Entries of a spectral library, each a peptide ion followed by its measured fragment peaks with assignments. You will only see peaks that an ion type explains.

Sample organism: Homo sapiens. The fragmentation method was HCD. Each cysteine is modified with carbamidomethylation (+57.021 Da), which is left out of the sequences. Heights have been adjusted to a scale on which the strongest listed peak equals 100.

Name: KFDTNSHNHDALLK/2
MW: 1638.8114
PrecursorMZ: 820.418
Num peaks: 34
110.072 4 Imm-H
129.103 39 y1-H2O+
130.087 8 y1-NH3+
147.114 23 y1+
242.187 8 y2-H2O+
260.197 40 y2+
373.284 23 y3+
391.200 24 b3+
444.321 40 y4+
559.350 11 y5+
598.759 8 b10++
625.770 25 b11-NH3++
634.274 51 b11++
681.813 10 b12-H2O++
682.312 11 b12-NH3++
682.840 21 y12++
690.820 100 b12++
696.406 8 y6+
738.361 7 b13-H2O++
738.857 24 b13-NH3++
747.363 77 b13++
756.367 47 y13++
810.457 8 y7+
811.408 50 parent-H2O++
811.906 97 parent-NH3++
830.387 9 b7+
947.516 10 y8+
1148.569 7 y10+
1196.512 33 b10+
1249.626 9 y11+
1267.542 8 b11+
1364.644 8 y12+
1380.631 9 b12+
1511.721 10 y13+
Probability correct: 0.99

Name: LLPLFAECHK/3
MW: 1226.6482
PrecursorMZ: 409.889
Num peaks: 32
86.097 100 Imm-L/I
102.055 2 Imm-E
110.071 9 Imm-H
120.081 12 Imm-F
129.102 4 y1-H2O+
130.086 2 y1-NH3+
133.043 3 Imm-C(cam)
147.112 4 y1+
183.149 33 internal-LP-CO
191.117 1 internal-FA-CO
199.180 30 a2+
211.144 13 internal-LP
219.112 1 internal-FA
227.174 6 b2+
233.164 3 internal-LF-CO
261.158 1 internal-LF
266.160 4 y2-H2O+
284.171 6 y2+
298.096 2 internal-CH
334.500 2 y8+++
358.212 2 internal-PLF
396.177 3 y6++
444.202 5 y3+
452.718 1 y7++
501.246 2 y8++
555.234 1 y4-H2O+
573.243 3 y4+
626.268 1 y5-H2O+
644.280 8 y5+
773.334 1 y6-H2O+
791.349 14 y6+
904.429 4 y7+
Probability correct: 0.99

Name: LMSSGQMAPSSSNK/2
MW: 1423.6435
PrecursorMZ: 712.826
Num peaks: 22
101.071 5 Imm-Q
104.053 5 Imm-M
129.102 12 y1-H2O+
147.112 6 y1+
217.136 60 a2+
245.131 27 b2+
261.156 12 y2+
332.161 9 b3+
348.186 7 y3+
360.149 6 internal-SSGQ
435.218 8 y4+
522.247 5 y5+
601.290 8 y6-H2O+
602.279 9 y6-NH3+
619.301 100 y6+
690.336 41 y7+
821.378 30 y8+
949.431 5 y9+
1006.456 19 y10+
1093.491 14 y11+
1163.485 5 y12-NH3+
1180.520 39 y12+
Probability correct: 0.99

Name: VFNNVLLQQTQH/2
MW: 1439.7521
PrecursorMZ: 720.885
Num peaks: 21
120.080 39 Imm-F
156.076 18 y1+
214.119 7 internal-NV
219.150 53 a2+
229.093 21 internal-NN
247.144 36 b2+
262.118 15 internal-FN
267.109 7 y2-NH3+
328.161 10 internal-NNV
361.187 21 b3+
376.163 14 internal-FNN
385.183 20 y3+
447.236 8 a4+
458.204 11 b4-NH3+
475.229 41 b4+
513.243 19 y4+
557.276 7 b5-NH3+
623.291 12 y5-H2O+
641.298 28 y5+
754.385 60 y6+
867.468 100 y7+
Probability correct: 0.99

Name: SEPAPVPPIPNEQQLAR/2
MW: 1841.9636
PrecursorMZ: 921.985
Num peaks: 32
141.102 5 internal-PA-CO
169.097 19 internal-PA
169.133 13 internal-PV-CO
175.119 5 y1+
189.087 3 a2+
195.113 1 internal-PP
197.128 9 internal-PV
217.081 7 b2+
266.149 11 internal-PAP
296.124 3 b3-H2O+
308.197 8 internal-PPI
314.134 9 b3+
357.175 2 a4+
365.218 17 internal-PAPV
367.160 3 b4-H2O+
385.169 6 b4+
464.213 2 b5-H2O+
478.251 5 y8++
482.221 2 b5+
553.293 1 a6+
563.280 3 b6-H2O+
581.287 3 b6+
615.356 5 y5+
631.845 100 y11++
955.493 27 y8+
1068.578 3 y9+
1165.625 12 y10+
1245.655 4 y11-NH3+
1262.682 82 y11+
1361.737 3 y12+
1458.806 19 y13+
1529.854 3 y14+
Probability correct: 0.99